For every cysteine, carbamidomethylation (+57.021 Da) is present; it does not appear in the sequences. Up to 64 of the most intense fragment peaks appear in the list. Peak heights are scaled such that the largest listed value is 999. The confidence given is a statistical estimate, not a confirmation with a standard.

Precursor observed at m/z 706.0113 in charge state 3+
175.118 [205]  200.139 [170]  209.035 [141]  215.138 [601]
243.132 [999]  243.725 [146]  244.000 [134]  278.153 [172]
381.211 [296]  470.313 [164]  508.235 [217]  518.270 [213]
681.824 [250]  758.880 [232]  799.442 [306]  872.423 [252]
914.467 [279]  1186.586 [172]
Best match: IEMPEHGGTHIDAPIHFSK, probability 90%
Modified residues: none
Precursor error: -4.1 ppm
Bonds covered: 6 of 18
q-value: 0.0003
Species: Nitrospira moscoviensis
Stretches of unproven order: I1-E2, M3-E5, H6-I11, A13-I15, F17-K19
Labelled peaks:
175.118 [205](none)  200.139 [170](none)  209.035 [141](none)  215.138 [601](a2)
243.132 [999](b2)  243.725 [146](none)  244.000 [134](none)  278.153 [172](none)
381.211 [296](y3)  470.313 [164](none)  508.235 [217](none)  518.270 [213](y4)
681.824 [250](none)  758.880 [232](y14++)  799.442 [306](y7)  872.423 [252](none)
914.467 [279](y8)  1186.586 [172](none)

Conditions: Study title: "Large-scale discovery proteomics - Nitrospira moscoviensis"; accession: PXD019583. The sample was obtained from Nitrospira moscoviensis. Sample details: run type: fraction series; strain: M-1; genome: NZ_CP011801.1; material: cells; medium: NOB mineral salts medium with nitrite; setting: membrane bioreactor, steady state; extract: soluble protein fraction, high pH reversed-phase fractionated; fraction: high pH fraction 5. The protein sample was treated with trypsin for digestion. Mass spectrometer used: Q Exactive.